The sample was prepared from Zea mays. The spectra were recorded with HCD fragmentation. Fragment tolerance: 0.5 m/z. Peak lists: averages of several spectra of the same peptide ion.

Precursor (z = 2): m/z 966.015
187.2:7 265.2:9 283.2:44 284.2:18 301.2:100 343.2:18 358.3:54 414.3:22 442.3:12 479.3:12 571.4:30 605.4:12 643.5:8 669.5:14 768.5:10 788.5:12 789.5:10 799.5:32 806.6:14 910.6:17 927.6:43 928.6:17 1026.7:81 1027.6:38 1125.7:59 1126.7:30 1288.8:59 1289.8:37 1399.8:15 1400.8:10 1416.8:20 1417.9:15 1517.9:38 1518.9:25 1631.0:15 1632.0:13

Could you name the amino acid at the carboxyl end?
Lysine, i.e. K.

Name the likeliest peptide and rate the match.
NSVLTQYVVQDLNVNPK
Assignment confidence: 99%

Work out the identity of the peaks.
- 283.2: b3-H2O
- 301.2: b3
- 358.3: y3
- 414.3: b4
- 571.4: y5
- 643.5: b6
- 788.5: b7-H2O
- 799.5: y7
- 806.6: b7
- 910.6: y8-NH3
- 927.6: y8
- 928.6: y8 isotope
- 1026.7: y9
- 1027.6: y9 isotope
- 1125.7: y10
- 1126.7: y10 isotope
- 1288.8: y11
- 1289.8: y11 isotope
- 1399.8: y12-NH3
- 1400.8: y12-NH3 isotope
- 1416.8: y12
- 1417.9: y12 isotope
- 1517.9: y13
- 1518.9: y13 isotope
- 1631.0: y14
- 1632.0: y14 isotope

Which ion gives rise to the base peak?
The ion b3 gives the peak at m/z 301.2; it corresponds to the first 3 residues (NSV), charge 1+.

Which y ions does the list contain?
y3, y5, y7, y8, y9, y10, y11, y12, y13 and y14.

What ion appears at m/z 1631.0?
Peak m/z 1631.0 -> y14: the last 14 residues (LTQYVVQDLNVNPK), charge 1+.

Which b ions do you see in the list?
b3, b4, b6 and b7.